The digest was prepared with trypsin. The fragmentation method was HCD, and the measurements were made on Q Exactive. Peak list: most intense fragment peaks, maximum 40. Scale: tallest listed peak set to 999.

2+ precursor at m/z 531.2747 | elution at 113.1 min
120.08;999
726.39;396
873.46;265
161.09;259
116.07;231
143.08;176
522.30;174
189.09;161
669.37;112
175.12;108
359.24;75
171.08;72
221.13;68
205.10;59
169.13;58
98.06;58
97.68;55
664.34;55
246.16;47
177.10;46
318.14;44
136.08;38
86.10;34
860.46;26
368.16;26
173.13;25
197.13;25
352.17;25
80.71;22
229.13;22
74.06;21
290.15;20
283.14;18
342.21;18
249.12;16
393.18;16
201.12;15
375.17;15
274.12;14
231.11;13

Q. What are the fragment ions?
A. y1 +R 175.12, y2 +A 246.16, y3 +L 359.24, y4 +Y 522.30, y5 +F 669.37, y6 +G 726.39, y7 +F 873.46, b2 +ST 189.09, b4 +FG 393.18, y2-NH3 229.13, y3-NH3 342.21, b2-H2O 171.08, b3-H2O 318.14, b4-H2O 375.17, a2 161.09, FG-CO internal 177.10, FG internal 205.10, TF-CO internal 221.13, TF-H2O internal 231.11, TF internal 249.12, FGF internal 352.17, GFY internal 368.16, imm T 74.06, imm L/I 86.10, imm F 120.08, imm Y 136.08

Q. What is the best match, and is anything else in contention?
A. {"STFGFYLAR": 0.99}